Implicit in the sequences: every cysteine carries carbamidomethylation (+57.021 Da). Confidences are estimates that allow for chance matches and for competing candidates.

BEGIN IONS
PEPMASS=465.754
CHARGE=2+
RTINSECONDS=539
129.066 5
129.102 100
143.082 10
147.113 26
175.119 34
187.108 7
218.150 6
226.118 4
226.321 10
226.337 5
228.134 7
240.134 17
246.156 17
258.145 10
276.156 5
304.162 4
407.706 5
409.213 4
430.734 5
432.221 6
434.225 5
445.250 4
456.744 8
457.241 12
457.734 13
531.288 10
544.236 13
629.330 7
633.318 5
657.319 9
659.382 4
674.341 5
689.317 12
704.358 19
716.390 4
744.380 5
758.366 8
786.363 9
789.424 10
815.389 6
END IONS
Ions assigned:
- y_1 +R, 175.119
- y_2 +A, 246.156
- y_4 +AD, 432.221
- y_5 +V, 531.288
- y_6 +K, 659.382
- b_2 +AA, 143.082
- p-18^2+, 456.744
- p-17^2+, 457.241
First choice: AAEKVADAR
Assignment confidence: 0.99
Molecular formula: C38H67N13O14 | Theoretical neutral mass: 929.4930 Da | Cleavages seen: 6 of 8 | Protein match: V-type proton ATPase subunit G (Atp6v1g2, F7EMR7) | Position in protein: 18-26 | Protein's organism: Rattus norvegicus

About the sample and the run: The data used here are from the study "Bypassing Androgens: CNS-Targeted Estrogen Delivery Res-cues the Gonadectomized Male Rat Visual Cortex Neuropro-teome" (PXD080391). Sample species: Rattus norvegicus. Conditions of this sample: strain: Brown Norway; material: visual cortex; treatment: orchiectomy. Digestion: trypsin. Tandem mass spectra were obtained on Orbitrap Exploris 480.